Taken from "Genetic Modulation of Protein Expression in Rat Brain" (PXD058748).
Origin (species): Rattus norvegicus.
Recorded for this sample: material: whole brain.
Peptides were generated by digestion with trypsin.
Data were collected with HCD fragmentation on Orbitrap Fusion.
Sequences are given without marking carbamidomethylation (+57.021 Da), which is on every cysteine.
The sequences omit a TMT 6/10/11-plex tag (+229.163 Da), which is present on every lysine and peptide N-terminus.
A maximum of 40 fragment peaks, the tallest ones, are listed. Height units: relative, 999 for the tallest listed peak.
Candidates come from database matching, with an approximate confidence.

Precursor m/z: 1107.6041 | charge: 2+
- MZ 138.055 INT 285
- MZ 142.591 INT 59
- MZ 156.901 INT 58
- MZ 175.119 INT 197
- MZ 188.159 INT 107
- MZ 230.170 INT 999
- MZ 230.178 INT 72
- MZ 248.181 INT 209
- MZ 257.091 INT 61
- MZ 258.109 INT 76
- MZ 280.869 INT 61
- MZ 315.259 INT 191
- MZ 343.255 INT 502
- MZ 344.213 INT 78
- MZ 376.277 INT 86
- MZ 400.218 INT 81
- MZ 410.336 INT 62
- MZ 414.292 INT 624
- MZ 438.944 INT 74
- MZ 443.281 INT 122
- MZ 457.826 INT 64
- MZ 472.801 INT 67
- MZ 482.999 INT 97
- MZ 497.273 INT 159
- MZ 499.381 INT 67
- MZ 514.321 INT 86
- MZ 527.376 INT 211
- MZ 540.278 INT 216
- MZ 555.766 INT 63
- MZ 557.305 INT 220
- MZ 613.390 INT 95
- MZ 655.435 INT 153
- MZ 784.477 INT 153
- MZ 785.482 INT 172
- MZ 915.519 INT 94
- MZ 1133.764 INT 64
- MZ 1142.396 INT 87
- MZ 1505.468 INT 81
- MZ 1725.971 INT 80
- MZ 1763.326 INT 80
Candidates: {"LAIQEMVSLTSPSAPPTSR": "90%"}
Mods: only the fixed ones; Elemental formula: C93[13C]4H165N24[15N]O31S; Mass error: +0.4 ppm; Matched intensity: 59%; Observed mass: 2213.194 Da; Order taken from the database: V7-A14, P15-S18
Interpreted peaks:
- MZ 138.055 INT 285 ?
- MZ 142.591 INT 59 ?
- MZ 156.901 INT 58 ?
- MZ 175.119 INT 197 y1
- MZ 188.159 INT 107 ?
- MZ 230.170 INT 999 tag ion
- MZ 230.178 INT 72 ?
- MZ 248.181 INT 209 ?
- MZ 257.091 INT 61 ?
- MZ 258.109 INT 76 internal-QE
- MZ 280.869 INT 61 ?
- MZ 315.259 INT 191 a1
- MZ 343.255 INT 502 b1
- MZ 344.213 INT 78 ?
- MZ 376.277 INT 86 ?
- MZ 400.218 INT 81 ?
- MZ 410.336 INT 62 ?
- MZ 414.292 INT 624 b2
- MZ 438.944 INT 74 ?
- MZ 443.281 INT 122 ?
- MZ 457.826 INT 64 ?
- MZ 472.801 INT 67 ?
- MZ 482.999 INT 97 ?
- MZ 497.273 INT 159 ?
- MZ 499.381 INT 67 a3
- MZ 514.321 INT 86 ?
- MZ 527.376 INT 211 b3
- MZ 540.278 INT 216 y5-NH3
- MZ 555.766 INT 63 ?
- MZ 557.305 INT 220 y5
- MZ 613.390 INT 95 ?
- MZ 655.435 INT 153 b4
- MZ 784.477 INT 153 b5
- MZ 785.482 INT 172 ?
- MZ 915.519 INT 94 b6
- MZ 1133.764 INT 64 ?
- MZ 1142.396 INT 87 ?
- MZ 1505.468 INT 81 ?
- MZ 1725.971 INT 80 ?
- MZ 1763.326 INT 80 ?